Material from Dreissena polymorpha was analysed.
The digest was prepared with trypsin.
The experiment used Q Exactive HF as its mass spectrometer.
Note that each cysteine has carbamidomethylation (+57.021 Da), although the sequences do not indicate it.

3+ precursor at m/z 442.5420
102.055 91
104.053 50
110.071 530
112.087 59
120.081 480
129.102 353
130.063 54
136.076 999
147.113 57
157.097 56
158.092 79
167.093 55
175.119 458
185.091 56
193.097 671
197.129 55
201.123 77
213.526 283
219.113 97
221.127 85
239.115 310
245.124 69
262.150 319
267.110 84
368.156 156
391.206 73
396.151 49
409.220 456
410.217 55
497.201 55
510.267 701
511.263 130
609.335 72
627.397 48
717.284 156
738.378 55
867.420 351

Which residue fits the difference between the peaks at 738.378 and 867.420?
They sit 129.042 apart, and that matches glutamate (E) (residue mass 129.043).

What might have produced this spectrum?
GYTHEEVTFSR
Reliability: secure, 99%
Lower-ranked matches: none

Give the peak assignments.
102.055 imm. E, 110.071 imm. H, 112.087 imm. R-NH3, 120.081 imm. F, 136.076 imm. Y, 158.092 y(1)-NH3, 175.119 y(1), 193.097 a(2), 201.123 int. VT, 239.115 int. TH, 245.124 y(2)-NH3, 262.150 y(2), 267.110 int. HE, 368.156 int. THE, 391.206 y(3)-H2O, 396.151 int. HEE, 409.220 y(3), 497.201 int. THEE, 510.267 y(4), 609.335 y(5), 717.284 b(6), 738.378 y(6), 867.420 y(7)

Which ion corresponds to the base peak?
Ion imm. Y is the peak at m/z 136.076: the immonium ion of tyrosine.